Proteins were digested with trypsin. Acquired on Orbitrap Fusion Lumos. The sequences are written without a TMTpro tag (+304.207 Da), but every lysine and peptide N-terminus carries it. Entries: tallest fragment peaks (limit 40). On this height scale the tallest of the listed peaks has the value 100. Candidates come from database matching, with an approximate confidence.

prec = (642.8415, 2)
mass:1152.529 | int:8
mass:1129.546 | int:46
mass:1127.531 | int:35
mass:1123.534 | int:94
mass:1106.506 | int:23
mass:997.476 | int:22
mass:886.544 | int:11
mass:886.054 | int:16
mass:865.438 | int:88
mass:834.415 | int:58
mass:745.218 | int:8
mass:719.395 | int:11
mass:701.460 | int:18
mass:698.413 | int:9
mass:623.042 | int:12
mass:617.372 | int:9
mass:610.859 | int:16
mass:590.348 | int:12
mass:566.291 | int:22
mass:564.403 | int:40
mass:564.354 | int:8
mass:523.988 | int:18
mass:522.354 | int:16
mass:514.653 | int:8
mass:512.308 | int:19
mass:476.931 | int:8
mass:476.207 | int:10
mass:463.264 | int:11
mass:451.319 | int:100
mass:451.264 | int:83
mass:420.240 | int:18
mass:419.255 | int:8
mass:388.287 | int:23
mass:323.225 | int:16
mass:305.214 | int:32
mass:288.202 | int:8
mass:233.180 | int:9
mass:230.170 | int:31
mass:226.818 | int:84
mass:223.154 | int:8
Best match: DGLEDYIR
ID confidence: 0.99
Elemental formula: C50[13C]7H90N12[15N]2O19 | Calculated mass: 1283.6682 Da | Precursor error: +0.2 ppm | Intensity explained: 32% | Cleavages seen: 5 of 7 | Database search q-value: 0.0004 | Neutral mass: 1283.668 Da
Ions assigned:
y2: 288.202
cleaved tag: 305.214
b1: 420.240
y3: 451.264
y4: 566.291
b3: 590.348
b5: 834.415
y7: 865.438
b6: 997.476